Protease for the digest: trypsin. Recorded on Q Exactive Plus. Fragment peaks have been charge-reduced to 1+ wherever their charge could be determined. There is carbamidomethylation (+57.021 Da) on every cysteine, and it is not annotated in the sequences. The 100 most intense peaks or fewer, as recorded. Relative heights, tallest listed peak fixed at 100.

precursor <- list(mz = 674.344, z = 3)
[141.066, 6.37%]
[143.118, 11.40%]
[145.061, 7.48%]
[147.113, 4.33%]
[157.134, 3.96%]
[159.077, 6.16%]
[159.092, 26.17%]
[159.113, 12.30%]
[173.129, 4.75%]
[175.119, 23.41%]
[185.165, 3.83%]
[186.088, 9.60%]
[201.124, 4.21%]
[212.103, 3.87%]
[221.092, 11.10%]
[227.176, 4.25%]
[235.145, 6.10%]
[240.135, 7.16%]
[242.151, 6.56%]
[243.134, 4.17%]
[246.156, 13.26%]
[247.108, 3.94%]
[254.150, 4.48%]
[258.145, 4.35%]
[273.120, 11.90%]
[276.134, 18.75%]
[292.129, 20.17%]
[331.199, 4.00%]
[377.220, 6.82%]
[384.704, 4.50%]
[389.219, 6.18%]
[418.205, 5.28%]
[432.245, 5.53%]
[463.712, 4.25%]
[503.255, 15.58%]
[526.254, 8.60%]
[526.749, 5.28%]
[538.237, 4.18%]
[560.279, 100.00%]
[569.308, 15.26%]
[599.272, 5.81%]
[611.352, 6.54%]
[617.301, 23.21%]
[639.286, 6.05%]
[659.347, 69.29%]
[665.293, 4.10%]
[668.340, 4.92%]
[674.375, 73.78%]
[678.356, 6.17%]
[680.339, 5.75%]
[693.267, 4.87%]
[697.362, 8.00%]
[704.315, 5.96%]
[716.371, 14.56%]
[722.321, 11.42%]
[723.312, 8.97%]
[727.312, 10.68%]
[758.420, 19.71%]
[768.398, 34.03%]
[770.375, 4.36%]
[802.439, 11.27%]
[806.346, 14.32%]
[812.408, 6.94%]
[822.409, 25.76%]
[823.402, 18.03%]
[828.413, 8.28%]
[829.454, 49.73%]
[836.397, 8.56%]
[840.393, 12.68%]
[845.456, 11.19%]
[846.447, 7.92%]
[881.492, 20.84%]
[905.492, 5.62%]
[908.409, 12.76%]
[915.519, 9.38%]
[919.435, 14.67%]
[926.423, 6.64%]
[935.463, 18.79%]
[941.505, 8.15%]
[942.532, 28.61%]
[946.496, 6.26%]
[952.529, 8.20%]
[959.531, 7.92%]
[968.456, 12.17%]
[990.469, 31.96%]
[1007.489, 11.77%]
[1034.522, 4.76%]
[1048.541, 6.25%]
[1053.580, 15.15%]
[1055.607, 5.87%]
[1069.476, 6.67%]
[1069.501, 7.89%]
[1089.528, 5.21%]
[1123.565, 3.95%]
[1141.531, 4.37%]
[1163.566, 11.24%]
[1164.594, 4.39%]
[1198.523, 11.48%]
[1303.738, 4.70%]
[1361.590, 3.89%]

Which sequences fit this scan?
ADFQHQLQTALAQHLGDK
Certainty: 99%

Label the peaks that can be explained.
y1: 147.113
a2: 159.077
y7++: 384.704
y4: 432.245
b9-H2O++: 526.254
b9-NH3++: 526.749
y5: 569.308
b5: 599.272
precursor-H2O+++: 668.340
y6-NH3: 680.339
y6: 697.362
b6: 727.312
y7: 768.398
a7: 812.408
b7-H2O: 822.409
b7-H2O iso1: 823.402
b7: 840.393
y8: 881.492
y9: 952.529
b8: 968.456
y10: 1053.580
b9: 1069.501
y11-NH3: 1164.594

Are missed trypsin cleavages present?
Missed cleavages: none.

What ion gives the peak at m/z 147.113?
m/z 147.113 is y1: the last residue (K), charge 1+.